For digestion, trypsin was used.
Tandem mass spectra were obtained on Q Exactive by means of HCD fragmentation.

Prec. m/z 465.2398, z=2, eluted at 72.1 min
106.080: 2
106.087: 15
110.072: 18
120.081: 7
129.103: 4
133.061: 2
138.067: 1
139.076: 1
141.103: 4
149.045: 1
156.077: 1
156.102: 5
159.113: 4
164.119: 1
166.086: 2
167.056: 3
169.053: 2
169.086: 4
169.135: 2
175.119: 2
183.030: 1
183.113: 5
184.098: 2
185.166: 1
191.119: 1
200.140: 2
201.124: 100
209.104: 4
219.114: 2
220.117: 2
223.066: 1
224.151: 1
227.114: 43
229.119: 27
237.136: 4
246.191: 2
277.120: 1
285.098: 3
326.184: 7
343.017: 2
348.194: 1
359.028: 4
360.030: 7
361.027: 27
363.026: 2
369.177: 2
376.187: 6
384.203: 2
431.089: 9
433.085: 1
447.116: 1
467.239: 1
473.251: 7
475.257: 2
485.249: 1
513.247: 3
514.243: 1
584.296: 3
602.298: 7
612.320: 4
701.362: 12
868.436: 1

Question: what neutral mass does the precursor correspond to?
928.465 Da, i.e. (m/z − 1.00728) × 2.

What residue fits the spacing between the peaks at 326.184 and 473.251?
For a gap of 147.067, the match is phenylalanine (F), with residue mass 147.068.

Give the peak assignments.
110.072 (imm H) | 120.081 (imm F) | 201.124 (a2) | 209.104 (y2-H2O) | 227.114 (y2) | 229.119 (b2) | 237.136 (int(VH)) | 277.120 (int(EF)) | 326.184 (y3) | 376.187 (int(VEF)) | 384.203 (int(FVH)) | 473.251 (y4) | 475.257 (int(VEFV)) | 513.247 (int(EFVH)) | 602.298 (y5) | 701.362 (y6)

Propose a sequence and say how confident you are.
DIVEFVHA [high, 99%]

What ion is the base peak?
The signal at m/z 201.124 is annotated a2: the first 2 residues (DI), charge 1+, minus CO.

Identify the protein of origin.
Large ribosomal subunit protein uL4 C-terminal domain-containing protein (AXG93_2779s1090, A0A176W4M1), residues 36 to 43.

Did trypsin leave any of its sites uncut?
No missed sites.

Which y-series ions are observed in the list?
y2, y3, y4, y5 and y6.